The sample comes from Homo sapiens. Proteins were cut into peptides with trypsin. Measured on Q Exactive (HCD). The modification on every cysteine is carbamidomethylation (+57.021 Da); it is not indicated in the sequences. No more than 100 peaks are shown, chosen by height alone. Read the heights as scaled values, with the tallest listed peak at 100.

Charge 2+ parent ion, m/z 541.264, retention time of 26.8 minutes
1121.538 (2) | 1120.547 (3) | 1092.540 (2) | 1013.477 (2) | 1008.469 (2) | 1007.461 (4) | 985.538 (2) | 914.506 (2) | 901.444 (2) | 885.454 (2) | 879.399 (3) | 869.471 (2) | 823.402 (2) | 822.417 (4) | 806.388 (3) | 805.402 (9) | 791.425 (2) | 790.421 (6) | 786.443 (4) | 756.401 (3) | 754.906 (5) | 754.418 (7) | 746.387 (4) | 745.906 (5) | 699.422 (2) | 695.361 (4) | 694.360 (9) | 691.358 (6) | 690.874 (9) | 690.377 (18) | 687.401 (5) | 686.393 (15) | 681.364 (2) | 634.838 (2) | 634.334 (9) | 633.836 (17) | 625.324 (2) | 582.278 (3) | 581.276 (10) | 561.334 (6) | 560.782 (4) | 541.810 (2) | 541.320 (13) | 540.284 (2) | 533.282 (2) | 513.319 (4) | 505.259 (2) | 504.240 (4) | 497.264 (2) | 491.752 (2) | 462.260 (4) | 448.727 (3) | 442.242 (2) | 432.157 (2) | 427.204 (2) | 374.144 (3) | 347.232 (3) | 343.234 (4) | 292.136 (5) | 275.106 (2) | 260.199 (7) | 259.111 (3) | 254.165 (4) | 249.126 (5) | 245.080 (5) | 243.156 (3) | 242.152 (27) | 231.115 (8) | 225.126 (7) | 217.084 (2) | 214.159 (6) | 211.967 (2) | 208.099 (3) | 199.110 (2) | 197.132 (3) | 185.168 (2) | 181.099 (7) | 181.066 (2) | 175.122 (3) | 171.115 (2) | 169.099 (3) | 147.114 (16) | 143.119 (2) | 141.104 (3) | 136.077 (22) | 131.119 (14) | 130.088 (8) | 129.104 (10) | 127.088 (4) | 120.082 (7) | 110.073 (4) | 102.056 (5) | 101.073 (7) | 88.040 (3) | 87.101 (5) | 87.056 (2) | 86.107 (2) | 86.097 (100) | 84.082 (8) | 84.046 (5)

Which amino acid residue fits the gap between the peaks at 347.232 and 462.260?
The match is aspartate (D): gap 115.028, residue mass 115.027.

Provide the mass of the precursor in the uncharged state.
1080.513 Da, from (m/z − 1.00728) × 2.

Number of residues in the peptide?
Number of residues: 9.

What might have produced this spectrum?
EFDEVDSLK
Estimated confidence: 99%

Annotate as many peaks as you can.
mz,ion
147.114,y(1)
260.199,y(2)
347.232,y(3)
462.260,y(4)
561.334,y(5)
690.377,y(6)
805.402,y(7)
129.104,y(1)-H2O
130.088,y(1)-NH3
259.111,b(2)-H2O
102.056,a(1)
249.126,a(2)
84.046,E-H2O immonium
84.082,K-NH3 immonium
86.097,L/I immonium
88.040,D immonium
120.082,F immonium
87.101,L/I immonium iso1

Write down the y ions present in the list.
y1, y2, y3, y4, y5, y6 and y7.

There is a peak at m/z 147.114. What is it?
m/z 147.114 is assigned as y(1), that is, the last residue (K), charge 1+.